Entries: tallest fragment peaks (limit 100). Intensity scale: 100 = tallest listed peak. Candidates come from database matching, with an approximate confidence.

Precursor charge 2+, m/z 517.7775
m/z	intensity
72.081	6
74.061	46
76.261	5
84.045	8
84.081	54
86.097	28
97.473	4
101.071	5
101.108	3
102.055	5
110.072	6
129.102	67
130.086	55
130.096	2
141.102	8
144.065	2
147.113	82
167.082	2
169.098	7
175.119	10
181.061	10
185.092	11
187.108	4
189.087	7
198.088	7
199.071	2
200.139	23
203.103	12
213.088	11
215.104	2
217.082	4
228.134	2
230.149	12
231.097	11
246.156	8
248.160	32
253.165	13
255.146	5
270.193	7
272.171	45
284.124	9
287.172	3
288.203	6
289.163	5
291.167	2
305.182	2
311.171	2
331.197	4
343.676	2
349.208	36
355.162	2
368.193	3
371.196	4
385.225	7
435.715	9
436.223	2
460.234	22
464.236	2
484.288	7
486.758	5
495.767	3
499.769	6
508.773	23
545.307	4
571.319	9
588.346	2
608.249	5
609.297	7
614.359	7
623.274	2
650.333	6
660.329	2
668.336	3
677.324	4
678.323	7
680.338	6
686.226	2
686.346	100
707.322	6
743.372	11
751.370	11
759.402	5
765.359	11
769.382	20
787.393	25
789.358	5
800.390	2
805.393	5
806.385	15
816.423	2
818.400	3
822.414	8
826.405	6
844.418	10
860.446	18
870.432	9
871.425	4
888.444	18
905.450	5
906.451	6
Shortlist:
1. IRN[Deamidated]VSDTTK	very strong, 99%
Elemental formula: C42H75N13O17
Theoretical neutral mass: 1033.5404 Da
Precursor mass error: +0.1 ppm
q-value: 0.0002
Observed mass: 1033.540 Da
Residues the ladder does not order: I1-R2
Assigned peaks: 72.08 is V immonium; 74.06 is T immonium; 84.08 is K-NH3 immonium; 86.10 is L/I immonium; 101.11 is K immonium; 129.10 is y(1)-H2O; 130.09 is y(1)-NH3; 147.11 is y(1); 169.10 is internal-VS-H2O; 185.09 is internal-TT-H2O; 187.11 is internal-VS; 189.09 is internal-DT-CO; 199.07 is internal-DT-H2O; 203.10 is internal-TT; 215.10 is internal-N[Deamidated]V; 217.08 is internal-DT; 230.15 is y(2)-H2O; 248.16 is y(2); 253.17 is b(2)-NH3; 270.19 is b(2); 331.20 is y(3)-H2O; 343.68 is b(6)²⁺; 349.21 is y(3); 368.19 is b(3)-NH3; 435.72 is b(8)-H2O²⁺; 464.24 is y(4); 484.29 is b(4); 508.77 is prec-H2O²⁺; 571.32 is b(5); 650.33 is y(6); 668.34 is b(6)-H2O; 686.35 is b(6); 759.40 is a(7); 765.36 is y(7); 769.38 is b(7)-H2O; 787.39 is b(7); 860.45 is a(8); 870.43 is b(8)-H2O; 888.44 is b(8)

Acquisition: Source species: Mus musculus. The sample: genotype: wild type. Proteins were cut into peptides with trypsin. Instrument = Q Exactive Plus; fragmentation = HCD.